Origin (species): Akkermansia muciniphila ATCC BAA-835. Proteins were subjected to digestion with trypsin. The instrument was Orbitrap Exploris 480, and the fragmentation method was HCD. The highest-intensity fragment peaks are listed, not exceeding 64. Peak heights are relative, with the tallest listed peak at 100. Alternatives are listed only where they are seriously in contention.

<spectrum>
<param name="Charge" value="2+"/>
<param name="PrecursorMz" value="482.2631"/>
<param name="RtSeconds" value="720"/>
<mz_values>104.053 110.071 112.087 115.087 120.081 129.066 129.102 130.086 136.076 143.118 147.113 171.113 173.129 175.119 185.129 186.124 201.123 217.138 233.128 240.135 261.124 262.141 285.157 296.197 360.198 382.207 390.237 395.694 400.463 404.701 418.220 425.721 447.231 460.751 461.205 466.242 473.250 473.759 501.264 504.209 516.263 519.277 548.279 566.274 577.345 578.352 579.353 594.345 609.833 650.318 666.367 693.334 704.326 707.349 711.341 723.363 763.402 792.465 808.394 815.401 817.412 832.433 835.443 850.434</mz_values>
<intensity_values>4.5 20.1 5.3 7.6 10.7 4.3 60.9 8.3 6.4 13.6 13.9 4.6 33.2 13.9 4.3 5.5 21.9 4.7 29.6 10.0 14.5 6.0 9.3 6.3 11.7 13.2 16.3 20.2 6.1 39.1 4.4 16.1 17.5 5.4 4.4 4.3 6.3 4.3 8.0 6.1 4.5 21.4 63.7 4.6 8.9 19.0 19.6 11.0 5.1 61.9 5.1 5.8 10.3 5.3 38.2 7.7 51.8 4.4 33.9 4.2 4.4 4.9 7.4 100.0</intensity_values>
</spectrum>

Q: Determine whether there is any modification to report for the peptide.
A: No reportable modification.

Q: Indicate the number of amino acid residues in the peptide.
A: A total of 8 residues.

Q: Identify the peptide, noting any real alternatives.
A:
1. ISIMEKDK [99%]

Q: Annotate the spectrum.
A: M immonium = 104.053, y1-H2O = 129.102, y1-NH3 = 130.086, y1 = 147.113, a2 = 173.129, b2 = 201.123, y2 = 262.141, b3-H2O = 296.197, y6^2 = 382.207, y3 = 390.237, y7^2 = 425.721, int SIME = 461.205, y4-H2O = 501.264, int MEKD = 504.209, y4 = 519.277, y5 = 650.318, y6 = 763.402, b7 = 817.412, y7 = 850.434
Looks chimeric with: GVPYTGAGSR (2+, m/z 482.75): y1 = 175.119, y5 = 447.231, y6 = 548.279, y7 = 711.341, y8 = 808.394